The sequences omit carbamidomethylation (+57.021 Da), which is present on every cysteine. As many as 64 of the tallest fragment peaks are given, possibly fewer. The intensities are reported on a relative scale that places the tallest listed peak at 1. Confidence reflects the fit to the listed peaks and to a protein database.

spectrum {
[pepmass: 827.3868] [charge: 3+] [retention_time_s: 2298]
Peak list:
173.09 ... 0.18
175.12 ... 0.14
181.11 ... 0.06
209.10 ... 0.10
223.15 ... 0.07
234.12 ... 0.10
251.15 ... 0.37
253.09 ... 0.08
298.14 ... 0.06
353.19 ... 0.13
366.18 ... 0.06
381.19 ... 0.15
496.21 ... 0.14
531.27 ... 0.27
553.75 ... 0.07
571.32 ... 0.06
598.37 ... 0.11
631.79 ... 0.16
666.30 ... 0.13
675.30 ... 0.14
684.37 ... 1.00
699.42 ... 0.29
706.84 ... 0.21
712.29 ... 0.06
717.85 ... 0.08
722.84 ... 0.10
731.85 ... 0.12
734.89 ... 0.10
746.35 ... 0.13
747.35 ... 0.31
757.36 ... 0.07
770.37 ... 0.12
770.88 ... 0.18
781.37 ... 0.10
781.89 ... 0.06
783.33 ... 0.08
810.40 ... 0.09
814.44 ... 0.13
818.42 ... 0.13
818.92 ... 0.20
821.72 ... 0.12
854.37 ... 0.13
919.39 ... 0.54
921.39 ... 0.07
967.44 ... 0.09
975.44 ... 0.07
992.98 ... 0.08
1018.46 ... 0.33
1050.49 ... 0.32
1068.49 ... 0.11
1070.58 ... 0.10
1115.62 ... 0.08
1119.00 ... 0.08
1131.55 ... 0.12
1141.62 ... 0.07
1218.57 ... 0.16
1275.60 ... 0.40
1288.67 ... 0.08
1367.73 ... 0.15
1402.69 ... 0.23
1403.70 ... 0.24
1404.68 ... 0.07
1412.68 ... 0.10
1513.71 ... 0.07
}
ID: TAAHDTDAALTHGSLVGDSEPMQR [99%]
PTMs: none; Chemical formula: C101H162N32O39S; Precursor error: -0.5 ppm; Intensity explained: 53%; Cleavages seen: 17 of 23; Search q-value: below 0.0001; From protein: Sigma-54 dependent DNA-binding response regulator SasR (sasR, Q1DCW9); Location: 141-164; Measured neutral mass: 2479.139 Da
Explained peaks: 173.09 (b2), 175.12 (y1), 209.10 (y3-17(2+)), 253.09 (int HD), 353.19 (a4), 381.19 (b4), 496.21 (b5), 531.27 (y4), 631.79 (b13(2+)), 666.30 (b14-18(2+)), 675.30 (b14(2+)), 706.84 (y13(2+)), 712.29 (b7), 722.84 (b15-18(2+)), 731.85 (b15(2+)), 746.35 (y21(3+)), 747.35 (y6), 757.36 (y14(2+)), 783.33 (b8), 821.72 (prec-17(3+)), 854.37 (b9), 919.39 (y8), 967.44 (b10), 975.44 (b20(2+)), 992.98 (y19(2+)), 1018.46 (y9), 1050.49 (y20(2+)), 1068.49 (b11), 1119.00 (y21(2+)), 1131.55 (y10), 1218.57 (y11), 1275.60 (y12), 1513.71 (y14)

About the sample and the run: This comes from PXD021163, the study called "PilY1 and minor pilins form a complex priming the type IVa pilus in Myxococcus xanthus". The specimen is from Myxococcus xanthus DK 1622. Experimental condition: strain: DK1622 derivative. The digestion used trypsin. The instrument was Q Exactive.